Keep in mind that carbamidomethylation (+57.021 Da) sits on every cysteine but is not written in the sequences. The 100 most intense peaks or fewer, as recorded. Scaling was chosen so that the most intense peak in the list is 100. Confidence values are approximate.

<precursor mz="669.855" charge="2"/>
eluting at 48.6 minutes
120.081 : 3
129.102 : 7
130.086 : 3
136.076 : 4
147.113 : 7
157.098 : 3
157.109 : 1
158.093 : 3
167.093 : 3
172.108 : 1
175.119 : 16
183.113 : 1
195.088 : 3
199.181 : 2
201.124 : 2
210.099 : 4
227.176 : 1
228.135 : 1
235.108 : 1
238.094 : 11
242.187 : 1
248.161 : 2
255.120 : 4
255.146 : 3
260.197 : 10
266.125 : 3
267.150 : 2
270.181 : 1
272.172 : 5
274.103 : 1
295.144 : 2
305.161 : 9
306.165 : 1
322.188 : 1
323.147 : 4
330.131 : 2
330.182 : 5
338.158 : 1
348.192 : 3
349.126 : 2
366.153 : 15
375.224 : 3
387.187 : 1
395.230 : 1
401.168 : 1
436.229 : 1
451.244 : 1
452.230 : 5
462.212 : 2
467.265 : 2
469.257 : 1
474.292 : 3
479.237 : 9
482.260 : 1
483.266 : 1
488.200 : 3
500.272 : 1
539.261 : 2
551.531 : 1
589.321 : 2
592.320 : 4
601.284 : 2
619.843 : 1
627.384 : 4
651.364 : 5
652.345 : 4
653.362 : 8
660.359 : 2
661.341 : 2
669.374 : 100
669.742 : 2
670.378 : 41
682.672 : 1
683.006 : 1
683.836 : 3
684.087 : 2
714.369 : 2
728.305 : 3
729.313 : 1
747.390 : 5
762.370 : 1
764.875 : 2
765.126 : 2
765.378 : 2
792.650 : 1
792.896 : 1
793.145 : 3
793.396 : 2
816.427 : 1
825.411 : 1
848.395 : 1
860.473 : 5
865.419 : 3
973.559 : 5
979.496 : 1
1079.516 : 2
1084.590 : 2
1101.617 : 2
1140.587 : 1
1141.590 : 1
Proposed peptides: {"(+43.01)-GHQLLSADVDIK": 0.99}
PTMs: carbamylation on the N-terminus | Calculated mass: 1337.6939 Da | Neutral mass: 1337.695 Da
Peak identities: 366.15 b3+; 238.09 b2+; 260.20 y2+; 479.24 b4+; 129.10 y1-H2O+; 147.11 y1+; 747.39 y7+; 973.56 y9+; 860.47 y8+; 592.32 b5+; 210.10 a2+; 375.22 y3+; 474.29 y4+; 865.42 b8+; 130.09 y1-NH3+; 1084.59 y10-NH3+; 661.34 prec-NH3++; 1101.62 y10+; 1079.52 b10+; 330.13 int. DVD; 589.32 y5+; 349.13 b3-NH3+; 660.36 y6+; 462.21 b4-NH3+; 338.16 a3+; 451.24 a4+; 274.10 int. SAD; 387.19 int. LSAD; 401.17 int. ADVD; 848.40 b8-NH3+; 242.19 y2-H2O+; 619.84 y11++

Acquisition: The analysed material came from Homo sapiens. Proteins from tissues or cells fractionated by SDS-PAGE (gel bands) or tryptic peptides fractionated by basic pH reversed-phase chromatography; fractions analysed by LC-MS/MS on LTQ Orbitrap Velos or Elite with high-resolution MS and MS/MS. Conditions of this sample: clinical group: histologically normal; time: adult; material: CD4+ T cells; extract: basic reversed-phase peptide fractionation; method: basic reversed-phase fractionation, LTQ Orbitrap Elite; fraction: 02. Digestion enzyme: trypsin. Precursors were fragmented using HCD.